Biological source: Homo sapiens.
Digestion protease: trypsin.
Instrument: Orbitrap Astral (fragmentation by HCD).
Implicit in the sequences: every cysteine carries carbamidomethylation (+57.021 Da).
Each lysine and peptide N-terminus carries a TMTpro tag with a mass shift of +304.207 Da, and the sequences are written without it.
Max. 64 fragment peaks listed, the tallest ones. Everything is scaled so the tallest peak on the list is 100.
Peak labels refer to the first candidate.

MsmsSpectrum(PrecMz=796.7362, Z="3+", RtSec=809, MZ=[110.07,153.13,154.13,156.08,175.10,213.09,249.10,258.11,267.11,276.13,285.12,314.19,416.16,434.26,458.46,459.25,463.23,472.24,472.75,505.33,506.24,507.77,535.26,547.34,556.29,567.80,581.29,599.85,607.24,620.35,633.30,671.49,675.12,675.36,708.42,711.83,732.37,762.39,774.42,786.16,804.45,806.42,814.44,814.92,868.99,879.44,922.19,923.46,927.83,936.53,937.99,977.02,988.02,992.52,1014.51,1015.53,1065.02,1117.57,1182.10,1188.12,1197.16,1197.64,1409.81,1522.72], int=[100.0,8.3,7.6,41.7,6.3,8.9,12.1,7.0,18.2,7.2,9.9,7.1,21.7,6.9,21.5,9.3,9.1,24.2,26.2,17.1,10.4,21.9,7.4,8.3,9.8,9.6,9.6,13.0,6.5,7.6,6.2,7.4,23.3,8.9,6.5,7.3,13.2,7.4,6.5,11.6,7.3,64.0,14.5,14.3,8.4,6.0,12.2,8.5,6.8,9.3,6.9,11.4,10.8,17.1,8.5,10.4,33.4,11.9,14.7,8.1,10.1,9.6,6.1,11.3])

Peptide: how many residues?
Number of residues: 18.

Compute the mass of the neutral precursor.
M = (m/z − 1.00728) × 3 = 2387.187 Da.

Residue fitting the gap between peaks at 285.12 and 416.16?
It works out to 131.04, which fits methionine (M) (residue mass 131.04).

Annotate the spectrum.
H immonium (110.07), y1 (156.08), y4^2 (258.11), y2-H2O (267.11), internal-QF (276.13), y2 (285.12), y3 (416.16), b6-H2O^2 (463.23), b6^2 (472.24), b2 (505.33), b7^2 (507.77), b8^2 (556.29), b3 (620.35), b11-NH3^2 (732.37), b5 (806.42), b13-NH3^2 (879.44), b7 (1014.51), b7 13C (1015.53)

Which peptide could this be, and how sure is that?
SLDADHAPLQQFFVVMEH (very strong, 99%)